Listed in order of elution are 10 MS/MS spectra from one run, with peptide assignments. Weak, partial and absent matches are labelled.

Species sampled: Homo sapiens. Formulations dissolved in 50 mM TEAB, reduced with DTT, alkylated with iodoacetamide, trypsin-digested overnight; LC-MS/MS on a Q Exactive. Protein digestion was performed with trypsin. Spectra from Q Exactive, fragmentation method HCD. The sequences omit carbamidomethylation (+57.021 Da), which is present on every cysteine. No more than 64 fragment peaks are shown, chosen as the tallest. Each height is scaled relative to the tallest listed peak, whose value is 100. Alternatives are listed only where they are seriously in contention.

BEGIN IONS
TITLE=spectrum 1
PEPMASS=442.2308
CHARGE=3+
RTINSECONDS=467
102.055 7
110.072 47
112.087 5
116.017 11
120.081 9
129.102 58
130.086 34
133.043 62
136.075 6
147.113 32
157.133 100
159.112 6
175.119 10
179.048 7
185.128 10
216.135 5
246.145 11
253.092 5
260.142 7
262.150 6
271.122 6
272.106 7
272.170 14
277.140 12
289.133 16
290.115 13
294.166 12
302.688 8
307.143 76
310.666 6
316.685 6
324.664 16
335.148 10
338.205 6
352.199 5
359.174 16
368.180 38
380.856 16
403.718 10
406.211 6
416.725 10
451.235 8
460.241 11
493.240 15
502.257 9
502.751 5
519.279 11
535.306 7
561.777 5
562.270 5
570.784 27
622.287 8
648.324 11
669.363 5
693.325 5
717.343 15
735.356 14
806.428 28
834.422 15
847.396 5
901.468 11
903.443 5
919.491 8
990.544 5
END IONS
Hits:
#1 ALHRGPAESVCK, 99%
Annotated peaks: 102.055 -> imm(E); 110.072 -> imm(H); 112.087 -> imm(R-NH3); 129.102 -> y1-H2O; 130.086 -> y1-NH3; 133.043 -> imm(C(cam)); 147.113 -> y1; 157.133 -> a2; 185.128 -> b2; 289.133 -> y2-H2O; 290.115 -> y2-NH3; 294.166 -> int HR; 307.143 -> y2; 316.685 -> b6^2+; 352.199 -> b7^2+; 380.856 -> y10^3+; 406.211 -> y3; 416.725 -> b8^2+; 451.235 -> b9-H2O^2+; 460.241 -> b9^2+; 493.240 -> y4; 502.257 -> y9^2+; 535.306 -> b5; 561.777 -> y10-H2O^2+; 562.270 -> y10-NH3^2+; 570.784 -> y10^2+; 622.287 -> y5; 693.325 -> y6; 847.396 -> y8; 901.468 -> b9-H2O

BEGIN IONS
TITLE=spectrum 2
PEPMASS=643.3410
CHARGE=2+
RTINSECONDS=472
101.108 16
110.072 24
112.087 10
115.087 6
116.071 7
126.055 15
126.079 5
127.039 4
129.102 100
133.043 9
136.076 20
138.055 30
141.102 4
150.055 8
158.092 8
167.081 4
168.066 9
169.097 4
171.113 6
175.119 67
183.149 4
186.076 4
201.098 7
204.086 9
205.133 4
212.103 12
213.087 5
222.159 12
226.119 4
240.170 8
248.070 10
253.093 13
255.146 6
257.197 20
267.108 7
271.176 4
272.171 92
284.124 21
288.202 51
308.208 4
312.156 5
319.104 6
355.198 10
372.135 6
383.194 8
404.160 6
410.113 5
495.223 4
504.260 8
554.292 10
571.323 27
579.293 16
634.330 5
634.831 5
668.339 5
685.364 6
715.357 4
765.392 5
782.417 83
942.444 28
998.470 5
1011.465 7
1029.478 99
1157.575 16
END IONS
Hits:
#1 KKSCPNPGEIR, 99%
Annotated peaks: 101.108 -> a1; 112.087 -> imm(R-NH3); 133.043 -> imm(C(cam)); 158.092 -> y1-NH3; 175.119 -> y1; 212.103 -> int PN; 240.170 -> b2-NH3; 248.070 -> int SC; 257.197 -> b2; 271.176 -> y2-NH3; 284.124 -> int PGE; 288.202 -> y2; 372.135 -> int CPN; 383.194 -> y7-NH3^2+; 495.223 -> int PNPGE; 504.260 -> b4; 554.292 -> y5-NH3; 571.323 -> y5; 579.293 -> y10^2+; 634.330 -> precursor-H2O^2+; 634.831 -> precursor-NH3^2+; 668.339 -> y6-NH3; 685.364 -> y6; 715.357 -> b6; 765.392 -> y7-NH3; 782.417 -> y7; 942.444 -> y8; 998.470 -> b9; 1011.465 -> y9-H2O; 1029.478 -> y9; 1157.575 -> y10

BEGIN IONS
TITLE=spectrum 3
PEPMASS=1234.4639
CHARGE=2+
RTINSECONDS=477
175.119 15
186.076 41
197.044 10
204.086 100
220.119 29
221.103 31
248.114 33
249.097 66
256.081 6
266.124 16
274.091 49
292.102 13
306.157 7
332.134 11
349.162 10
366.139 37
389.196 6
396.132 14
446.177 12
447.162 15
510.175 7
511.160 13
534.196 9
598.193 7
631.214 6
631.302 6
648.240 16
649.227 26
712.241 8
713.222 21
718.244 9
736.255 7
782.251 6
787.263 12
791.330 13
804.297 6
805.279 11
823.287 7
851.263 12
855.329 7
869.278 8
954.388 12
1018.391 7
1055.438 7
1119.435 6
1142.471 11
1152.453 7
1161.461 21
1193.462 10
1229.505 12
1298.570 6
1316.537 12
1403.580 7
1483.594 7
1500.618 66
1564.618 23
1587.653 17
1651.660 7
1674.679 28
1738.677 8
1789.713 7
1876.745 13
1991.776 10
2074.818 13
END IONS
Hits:
#1 QHM(ox)DSDSSPSSSSTYCNQM(ox)MR, 80%
#2 QHM(ox)DSDSSPSSSSTYCNQMM(ox)R, 10%
Localization is not certain.
Annotated peaks for the first candidate: 175.119 -> y1; 248.114 -> b2-H2O; 249.097 -> b2-NH3; 266.124 -> b2; 306.157 -> y2; 349.162 -> b3-CH4SO; 389.196 -> y3-CH4SO; 396.132 -> b3-NH3; 510.175 -> b4-H2O; 511.160 -> b4-NH3; 598.193 -> b5-NH3; 712.241 -> b6-H2O; 713.222 -> b6-NH3; 791.330 -> y6-CH4SO; 855.329 -> y6; 954.388 -> y7-CH4SO; 1018.391 -> y7; 1055.438 -> y8-CH4SO; 1119.435 -> y8; 1142.471 -> y9-CH4SO; 1229.505 -> y10-CH4SO; 1316.537 -> y11-CH4SO; 1500.618 -> y13-CH4SO; 1564.618 -> y13; 1587.653 -> y14-CH4SO; 1651.660 -> y14; 1674.679 -> y15-CH4SO; 1738.677 -> y15; 1789.713 -> y16-CH4SO; 1876.745 -> y17-CH4SO; 1991.776 -> y18-CH4SO

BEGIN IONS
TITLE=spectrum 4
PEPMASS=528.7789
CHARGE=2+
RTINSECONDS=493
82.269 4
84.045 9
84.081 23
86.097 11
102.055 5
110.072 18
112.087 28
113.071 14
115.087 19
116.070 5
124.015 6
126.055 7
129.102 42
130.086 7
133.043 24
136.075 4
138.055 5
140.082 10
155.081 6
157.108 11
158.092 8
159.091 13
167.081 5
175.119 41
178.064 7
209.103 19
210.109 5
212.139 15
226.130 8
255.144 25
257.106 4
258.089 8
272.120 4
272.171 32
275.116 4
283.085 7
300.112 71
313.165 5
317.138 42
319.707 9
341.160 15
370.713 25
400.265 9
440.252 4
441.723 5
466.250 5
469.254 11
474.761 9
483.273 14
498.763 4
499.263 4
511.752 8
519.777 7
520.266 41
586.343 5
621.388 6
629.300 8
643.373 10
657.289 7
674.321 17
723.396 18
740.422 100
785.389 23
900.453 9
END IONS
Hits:
#1 CRPGWKPR, 99%
Annotated peaks: 84.081 -> imm(K-NH3); 112.087 -> imm(R-NH3); 133.043 -> a1; 155.081 -> int PG; 157.108 -> y1-H2O; 158.092 -> y1-NH3; 159.091 -> imm(W); 175.119 -> y1; 255.144 -> y2-NH3; 272.171 -> y2; 300.112 -> b2-NH3; 317.138 -> b2; 341.160 -> int PGW; 370.713 -> y6^2+; 400.265 -> y3; 440.252 -> y7-NH3^2+; 441.723 -> b7^2+; 469.254 -> int PGWK; 519.777 -> precursor-H2O^2+; 520.266 -> precursor-NH3^2+; 586.343 -> y4; 629.300 -> a5; 643.373 -> y5; 657.289 -> b5; 723.396 -> y6-NH3; 740.422 -> y6; 785.389 -> b6

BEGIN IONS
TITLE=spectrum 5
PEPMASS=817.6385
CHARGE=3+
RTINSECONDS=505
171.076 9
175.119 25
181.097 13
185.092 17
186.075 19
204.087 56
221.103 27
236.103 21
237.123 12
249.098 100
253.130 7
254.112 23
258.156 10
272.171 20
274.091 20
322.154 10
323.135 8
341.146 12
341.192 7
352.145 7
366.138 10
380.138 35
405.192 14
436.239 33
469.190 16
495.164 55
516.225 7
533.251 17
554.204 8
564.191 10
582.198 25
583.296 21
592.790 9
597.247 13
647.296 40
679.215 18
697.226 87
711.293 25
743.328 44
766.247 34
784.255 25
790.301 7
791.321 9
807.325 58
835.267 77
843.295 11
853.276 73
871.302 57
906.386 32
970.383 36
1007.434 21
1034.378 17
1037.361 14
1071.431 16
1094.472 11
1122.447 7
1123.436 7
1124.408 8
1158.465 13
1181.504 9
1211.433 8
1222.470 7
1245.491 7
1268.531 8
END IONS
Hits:
#1 (pyro)-QHMDSDSSPSSSSTYCNQM(ox)M(ox)R, 99%
Annotated peaks: 175.119 -> y1; 185.092 -> int SP; 221.103 -> a2; 249.098 -> b2; 258.156 -> y2-CH4SO; 322.154 -> y2; 352.145 -> a3; 380.138 -> b3; 405.192 -> y3-CH4SO; 469.190 -> y3; 495.164 -> b4; 533.251 -> y4-CH4SO; 554.204 -> a5; 564.191 -> b5-H2O; 582.198 -> b5; 597.247 -> y4; 647.296 -> y5-CH4SO; 679.215 -> b6-H2O; 697.226 -> b6; 711.293 -> y5; 766.247 -> b7-H2O; 784.255 -> b7; 807.325 -> y6-CH4SO; 853.276 -> b8-H2O; 970.383 -> y7-CH4SO; 1034.378 -> y7; 1037.361 -> b10-H2O; 1071.431 -> y8-CH4SO; 1158.465 -> y9-CH4SO; 1211.433 -> b12-H2O; 1222.470 -> y9; 1245.491 -> y10-CH4SO

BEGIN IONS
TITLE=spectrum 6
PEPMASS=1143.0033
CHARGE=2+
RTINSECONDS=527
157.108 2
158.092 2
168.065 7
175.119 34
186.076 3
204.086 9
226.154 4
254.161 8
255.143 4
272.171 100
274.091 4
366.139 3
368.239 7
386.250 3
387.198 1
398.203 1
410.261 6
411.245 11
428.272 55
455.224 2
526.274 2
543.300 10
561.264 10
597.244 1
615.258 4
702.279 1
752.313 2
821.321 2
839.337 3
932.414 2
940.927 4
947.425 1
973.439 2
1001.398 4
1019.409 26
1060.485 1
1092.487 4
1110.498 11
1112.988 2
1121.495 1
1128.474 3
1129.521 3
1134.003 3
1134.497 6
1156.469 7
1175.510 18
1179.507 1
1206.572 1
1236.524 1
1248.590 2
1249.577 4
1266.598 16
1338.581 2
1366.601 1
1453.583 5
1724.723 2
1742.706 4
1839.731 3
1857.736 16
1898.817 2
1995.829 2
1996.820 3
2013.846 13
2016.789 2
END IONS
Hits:
#1 RSTTDCGGPKDHPLTCDDPR, 90%
Annotated peaks: 157.108 -> y1-H2O; 158.092 -> y1-NH3; 175.119 -> y1; 226.154 -> int PK; 254.161 -> y2-H2O; 255.143 -> y2-NH3; 272.171 -> y2; 387.198 -> y3; 398.203 -> int GPKD; 561.264 -> b5; 702.279 -> int PLTCDD; 973.439 -> y8; 1060.485 -> b10; 1092.487 -> y9-H2O; 1110.498 -> y9; 1134.003 -> precursor-H2O^2+; 1134.497 -> precursor-NH3^2+; 1175.510 -> b11; 1898.817 -> b17; 1995.829 -> b18-H2O; 1996.820 -> b18-NH3; 2013.846 -> b18

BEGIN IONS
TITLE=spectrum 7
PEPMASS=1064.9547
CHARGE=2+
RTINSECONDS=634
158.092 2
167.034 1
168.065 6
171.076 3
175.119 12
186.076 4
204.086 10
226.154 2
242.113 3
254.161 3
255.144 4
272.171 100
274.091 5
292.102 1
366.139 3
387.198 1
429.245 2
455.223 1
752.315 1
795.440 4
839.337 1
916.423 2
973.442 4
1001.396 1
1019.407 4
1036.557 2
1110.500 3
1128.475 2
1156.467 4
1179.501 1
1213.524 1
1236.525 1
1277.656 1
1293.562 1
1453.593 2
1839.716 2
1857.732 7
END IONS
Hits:
#1 STTDCGGPKDHPLTCDDPR, 90%
Annotated peaks: 158.092 -> y1-NH3; 171.076 -> b2-H2O; 175.119 -> y1; 226.154 -> int PK; 254.161 -> y2-H2O; 255.144 -> y2-NH3; 272.171 -> y2; 387.198 -> y3; 973.442 -> y8; 1001.396 -> b10-H2O; 1019.407 -> b10; 1110.500 -> y9; 1128.475 -> a11; 1156.467 -> b11; 1839.716 -> b17-H2O; 1857.732 -> b17

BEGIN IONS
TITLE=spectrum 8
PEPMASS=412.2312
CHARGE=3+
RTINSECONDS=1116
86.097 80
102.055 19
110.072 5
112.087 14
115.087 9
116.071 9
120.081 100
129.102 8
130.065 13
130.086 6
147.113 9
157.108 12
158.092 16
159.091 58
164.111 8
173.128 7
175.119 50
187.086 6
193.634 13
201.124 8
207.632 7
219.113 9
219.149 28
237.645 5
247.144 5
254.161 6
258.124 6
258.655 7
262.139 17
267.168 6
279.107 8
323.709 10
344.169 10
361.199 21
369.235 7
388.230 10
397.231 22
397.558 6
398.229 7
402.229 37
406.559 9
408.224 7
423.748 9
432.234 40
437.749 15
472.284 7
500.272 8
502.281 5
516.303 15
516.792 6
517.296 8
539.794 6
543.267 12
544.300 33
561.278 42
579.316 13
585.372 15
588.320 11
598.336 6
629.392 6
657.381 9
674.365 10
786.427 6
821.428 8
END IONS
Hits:
#1 RRTFLEAWR, 99%
Annotated peaks: 86.097 -> imm(L/I); 102.055 -> imm(E); 112.087 -> imm(R-NH3); 120.081 -> imm(F); 157.108 -> b2^2+; 158.092 -> y1-NH3; 159.091 -> imm(W); 175.119 -> y1; 207.632 -> b3^2+; 258.124 -> int AW; 344.169 -> y2-NH3; 361.199 -> y2; 397.231 -> b3-NH3; 402.229 -> b6^2+; 406.559 -> precursor-NH3^3+; 432.234 -> y3; 437.749 -> b7^2+; 539.794 -> y8^2+; 543.267 -> y4-H2O; 544.300 -> b4-NH3; 561.278 -> y4; 657.381 -> b5-NH3; 674.365 -> y5; 786.427 -> b6-NH3; 821.428 -> y6

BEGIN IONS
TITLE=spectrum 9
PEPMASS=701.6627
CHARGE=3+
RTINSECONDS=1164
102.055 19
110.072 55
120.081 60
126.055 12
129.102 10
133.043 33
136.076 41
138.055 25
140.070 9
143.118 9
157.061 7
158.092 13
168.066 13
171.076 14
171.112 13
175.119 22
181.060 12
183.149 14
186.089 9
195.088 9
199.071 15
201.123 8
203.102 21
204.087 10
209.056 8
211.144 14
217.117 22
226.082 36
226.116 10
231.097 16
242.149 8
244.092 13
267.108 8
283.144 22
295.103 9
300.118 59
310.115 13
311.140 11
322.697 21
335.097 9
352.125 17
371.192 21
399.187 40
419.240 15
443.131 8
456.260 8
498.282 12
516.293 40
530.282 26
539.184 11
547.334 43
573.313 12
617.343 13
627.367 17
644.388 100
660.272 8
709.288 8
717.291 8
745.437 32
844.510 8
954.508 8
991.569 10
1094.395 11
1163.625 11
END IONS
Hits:
#1 ENCGLNDHGDFVTPPFRK, 90%
Annotated peaks: 102.055 -> a1; 110.072 -> imm(H); 120.081 -> imm(F); 129.102 -> y1-H2O; 133.043 -> imm(C(cam)); 226.082 -> b2-H2O; 244.092 -> b2; 310.115 -> int DHG; 322.697 -> y5^2+; 443.131 -> b4-H2O; 498.282 -> int PPFR; 547.334 -> y4; 573.313 -> y10-H2O^2+; 627.367 -> y5-NH3; 644.388 -> y5; 745.437 -> y6; 844.510 -> y7; 991.569 -> y8; 1094.395 -> b10-H2O; 1163.625 -> y10

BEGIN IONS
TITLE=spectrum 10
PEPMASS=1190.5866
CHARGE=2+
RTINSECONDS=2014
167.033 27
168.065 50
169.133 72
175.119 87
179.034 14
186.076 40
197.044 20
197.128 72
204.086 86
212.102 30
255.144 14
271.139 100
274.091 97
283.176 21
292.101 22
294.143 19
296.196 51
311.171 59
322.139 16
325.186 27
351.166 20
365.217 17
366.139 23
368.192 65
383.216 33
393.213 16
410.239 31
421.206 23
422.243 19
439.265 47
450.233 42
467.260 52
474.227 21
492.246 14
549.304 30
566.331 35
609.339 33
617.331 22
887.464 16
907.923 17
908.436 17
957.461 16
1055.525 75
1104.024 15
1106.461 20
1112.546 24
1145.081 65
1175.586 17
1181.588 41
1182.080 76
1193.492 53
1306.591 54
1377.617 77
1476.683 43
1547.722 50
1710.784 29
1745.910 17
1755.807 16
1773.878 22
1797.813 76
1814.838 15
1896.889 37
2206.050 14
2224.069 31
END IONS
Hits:
#1 GVNPVVSYAVALSCQCALCRR, 90%
Annotated peaks: 169.133 -> int PV-CO; 175.119 -> y1; 197.128 -> int PV; 212.102 -> int NP; 271.139 -> b3; 296.196 -> int PVV; 311.171 -> int VNP; 322.139 -> int SYA; 351.166 -> b4-NH3; 368.192 -> b4; 410.239 -> int VNPV; 421.206 -> int VSYA; 439.265 -> a5; 450.233 -> b5-NH3; 467.260 -> b5; 474.227 -> y3-NH3; 549.304 -> b6-NH3; 566.331 -> b6; 617.331 -> int PVVSYA; 887.464 -> b9; 907.923 -> y15^2+; 957.461 -> y16^2+; 1055.525 -> y18^2+; 1104.024 -> y19-NH3^2+; 1106.461 -> y8-NH3; 1112.546 -> y19^2+; 1181.588 -> precursor-H2O^2+; 1182.080 -> precursor-NH3^2+; 1193.492 -> y9-NH3; 1306.591 -> y10-NH3; 1377.617 -> y11-NH3; 1476.683 -> y12-NH3; 1547.722 -> y13-NH3; 1710.784 -> y14-NH3; 1797.813 -> y15-NH3; 1814.838 -> y15; 1896.889 -> y16-NH3; 2206.050 -> b20; 2224.069 -> y19